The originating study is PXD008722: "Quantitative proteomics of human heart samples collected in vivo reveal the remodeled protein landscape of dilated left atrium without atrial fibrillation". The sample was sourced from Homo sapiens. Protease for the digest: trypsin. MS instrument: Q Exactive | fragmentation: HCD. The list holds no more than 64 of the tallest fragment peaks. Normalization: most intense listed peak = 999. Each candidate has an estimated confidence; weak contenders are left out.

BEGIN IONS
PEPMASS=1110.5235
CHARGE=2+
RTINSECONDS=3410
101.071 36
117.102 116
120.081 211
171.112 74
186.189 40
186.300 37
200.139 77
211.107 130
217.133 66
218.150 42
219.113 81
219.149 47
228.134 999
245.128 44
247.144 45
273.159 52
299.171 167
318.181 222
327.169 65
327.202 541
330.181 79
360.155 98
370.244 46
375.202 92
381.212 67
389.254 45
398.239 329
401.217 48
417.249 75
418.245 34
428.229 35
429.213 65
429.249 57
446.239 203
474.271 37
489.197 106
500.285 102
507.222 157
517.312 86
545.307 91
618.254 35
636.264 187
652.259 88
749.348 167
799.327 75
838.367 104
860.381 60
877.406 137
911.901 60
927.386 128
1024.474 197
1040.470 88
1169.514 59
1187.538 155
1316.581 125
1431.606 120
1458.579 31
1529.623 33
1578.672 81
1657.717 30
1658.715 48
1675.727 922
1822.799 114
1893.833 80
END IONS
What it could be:
1. VQVAFPFDEYFQIEC(+57.02)EAK, 99%
Calculated mass: 2219.0245 Da | Share of listed intensity explained: 83% | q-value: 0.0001 | Protein's organism: Homo sapiens | Neutral mass: 2219.032 Da | Order not shown by the fragments: V1-Q2, C15-E16, A17-K18
Explained peaks: 101.071 = immonium Q, 120.081 = immonium F, 171.112 = internal VA, 200.139 = a2, 211.107 = b2-NH3, 217.133 = internal FP-CO, 218.150 = y2, 219.113 = internal AF, 228.134 = b2, 245.128 = internal FP, 299.171 = internal QVA, 318.181 = internal VAF, 327.202 = b3, 360.155 = internal PFD, 370.244 = a4, 381.212 = b4-NH3, 398.239 = b4, 446.239 = internal QVAF, 489.197 = internal PFDE, 507.222 = y4, 517.312 = a5, 545.307 = b5, 618.254 = y5-H2O, 636.264 = y5, 652.259 = internal PFDEY, 749.348 = y6, 799.327 = internal PFDEYF, 838.367 = y13++, 860.381 = y7-NH3, 877.406 = y7, 911.901 = y14++, 1024.474 = y8, 1187.538 = y9, 1316.581 = y10, 1431.606 = y11, 1578.672 = y12, 1657.717 = y13-H2O, 1658.715 = y13-NH3, 1675.727 = y13, 1822.799 = y14, 1893.833 = y15